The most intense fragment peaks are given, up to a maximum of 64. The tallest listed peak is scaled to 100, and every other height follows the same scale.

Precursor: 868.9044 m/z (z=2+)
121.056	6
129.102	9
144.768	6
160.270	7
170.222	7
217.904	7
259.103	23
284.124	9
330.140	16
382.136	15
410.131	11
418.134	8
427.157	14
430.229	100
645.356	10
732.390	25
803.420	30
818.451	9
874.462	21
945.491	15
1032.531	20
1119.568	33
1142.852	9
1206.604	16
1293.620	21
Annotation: y4 = 430.229; y6 = 645.356; y7 = 732.390; y8 = 803.420; y9 = 874.462; y10 = 945.491; y11 = 1032.531; y12 = 1119.568; y13 = 1206.604; y14 = 1293.620; b3 = 259.103; b4 = 330.140; y1-H2O = 129.102; b5-NH3 = 427.157; internal-PGE = 284.124
Interpretation: SGNANSSSSAAASSKPGEK
Assignment confidence: 99%
Modifications: none | Theoretical neutral mass: 1735.7973 Da | Precursor error: -1.7 ppm | Intensity explained: 81% | Cleavages seen: 12 of 18 | Order taken from the database: S1-N3, S14-K15, P16-K19

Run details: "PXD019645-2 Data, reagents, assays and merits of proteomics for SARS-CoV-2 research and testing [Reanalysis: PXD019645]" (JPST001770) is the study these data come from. Protein digestion was performed with trypsin. Mass spectrometer used: Orbitrap Fusion Lumos.